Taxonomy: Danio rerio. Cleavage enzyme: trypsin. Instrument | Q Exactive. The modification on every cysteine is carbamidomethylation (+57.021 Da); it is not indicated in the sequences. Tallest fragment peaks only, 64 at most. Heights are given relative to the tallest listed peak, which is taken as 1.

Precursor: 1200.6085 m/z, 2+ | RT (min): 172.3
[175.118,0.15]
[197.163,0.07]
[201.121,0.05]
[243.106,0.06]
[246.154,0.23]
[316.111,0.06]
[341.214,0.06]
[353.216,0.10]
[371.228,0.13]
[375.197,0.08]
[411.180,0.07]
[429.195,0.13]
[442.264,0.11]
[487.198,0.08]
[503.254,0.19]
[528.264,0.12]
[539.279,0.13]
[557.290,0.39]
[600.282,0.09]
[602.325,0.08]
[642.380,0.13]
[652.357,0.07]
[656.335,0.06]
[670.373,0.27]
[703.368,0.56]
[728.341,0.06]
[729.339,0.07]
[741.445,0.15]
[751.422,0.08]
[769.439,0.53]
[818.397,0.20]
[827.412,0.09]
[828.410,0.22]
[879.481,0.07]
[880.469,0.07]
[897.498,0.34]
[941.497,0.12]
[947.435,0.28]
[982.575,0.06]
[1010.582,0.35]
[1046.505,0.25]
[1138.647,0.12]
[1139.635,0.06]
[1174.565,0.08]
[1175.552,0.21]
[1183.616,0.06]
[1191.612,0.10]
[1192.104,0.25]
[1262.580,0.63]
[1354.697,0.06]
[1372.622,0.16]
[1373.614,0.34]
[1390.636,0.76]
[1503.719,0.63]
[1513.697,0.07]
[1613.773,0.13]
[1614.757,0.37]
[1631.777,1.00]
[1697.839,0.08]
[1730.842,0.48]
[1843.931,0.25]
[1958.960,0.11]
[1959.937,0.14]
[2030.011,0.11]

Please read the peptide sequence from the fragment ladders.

The precursor m/z of 1200.6085 at charge 2+ translates to a neutral mass of 2399.202 Da.

y ladder from the C-terminus, baseline water + proton = 19.018:
y1 175.118: +156.100 = R
y2 246.154: +71.036 = A
y3 375.197: +129.043 = E
y4 503.254: +128.057 = Q
y5 602.325: +99.071 = V
y6 703.368: +101.043 = T
y7 818.397: +115.029 = D
y8 947.435: +129.038 = E
y9 1046.505: +99.070 = V
y10 1175.552: +129.047 = E
y11 1262.580: +87.028 = S
y12 1390.636: +128.056 = Q
y13 1503.719: +113.083 = L/I
y14 1631.777: +128.058 = Q
y15 1730.842: +99.065 = V
y16 1843.931: +113.089 = L/I
y17 1958.960: +115.029 = D
Last y ion to whole peptide (MH+): 441.25 = a stretch of undetermined residues

b-ion ladder, read starting at the N-terminus, from a single proton (1.007):
b 371.228: +370.221 = a stretch of undetermined residues
b 442.264: +71.036 = A
b 557.290: +115.026 = D
b 670.373: +113.083 = L/I
b 769.439: +99.066 = V
b 897.498: +128.059 = Q
b 1010.582: +113.084 = L/I
b 1138.647: +128.065 = Q

Combined: [370.221 Da]ADLVQLQSEVEDTVQEAR. These steps give only the mass of each gap. Each L may be isoleucine.

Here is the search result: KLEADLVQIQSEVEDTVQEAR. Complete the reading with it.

370.221 = KLE (calculated 370.222)
The peptide's calculated mass is 2399.218 Da.

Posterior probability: 0.90
Assigned peaks: y14 = 1631.777 | y12 = 1390.636 | y13 = 1503.719 | y11 = 1262.580 | y6 = 703.368 | b7 = 769.439 | y15 = 1730.842 | b5 = 557.290 | y14-NH3 = 1614.757 | b9 = 1010.582 | b8 = 897.498 | y12-NH3 = 1373.614 | y8 = 947.435 | b6 = 670.373 | y9 = 1046.505 | y16 = 1843.931 | precursor-NH3(2+) = 1192.104 | y2 = 246.154 | y10 = 1175.552 | y7 = 818.397 | y4 = 503.254 | y12-H2O = 1372.622 | a7 = 741.445 | y1 = 175.118 | y14-H2O = 1613.773 | b5-H2O = 539.279 | b3 = 371.228 | int. LEAD = 429.195 | a6 = 642.380 | b10 = 1138.647 | y17 = 1958.960 | b4 = 442.264 | b3-H2O = 353.216 | precursor-H2O(2+) = 1191.612 | b15 = 1697.839 | y5 = 602.325 | y3 = 375.197 | b6-H2O = 652.357 | b8-NH3 = 880.469 | b8-H2O = 879.481 | int. LVQ = 341.214 | int. EAD = 316.111 | int. TV = 201.121